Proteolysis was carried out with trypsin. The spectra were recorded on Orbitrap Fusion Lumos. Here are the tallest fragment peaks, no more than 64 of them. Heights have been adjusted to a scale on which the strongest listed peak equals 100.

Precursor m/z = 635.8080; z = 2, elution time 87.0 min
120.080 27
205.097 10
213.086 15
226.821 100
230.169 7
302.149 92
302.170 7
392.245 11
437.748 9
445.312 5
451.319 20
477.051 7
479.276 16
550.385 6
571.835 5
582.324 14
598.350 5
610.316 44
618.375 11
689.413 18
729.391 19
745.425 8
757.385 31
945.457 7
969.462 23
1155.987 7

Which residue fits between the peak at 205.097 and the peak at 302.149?
Spacing 97.052 -> proline (P), residue mass 97.053.

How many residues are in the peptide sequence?
8 residues.

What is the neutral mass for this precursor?
The calculation (m/z − 1.00728) × 2 returns 1269.601 Da.

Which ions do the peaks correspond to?
302.149: y2; 610.316: b3; 757.385: b4; 120.080: Imm-F; 969.462: b6; 729.391: a4; 479.276: b2; 213.086: int. PD; 582.324: a3; 392.245: b1; 205.097: y1

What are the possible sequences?
[TMTpro]-SSMFPDPW
Match confidence: 0.99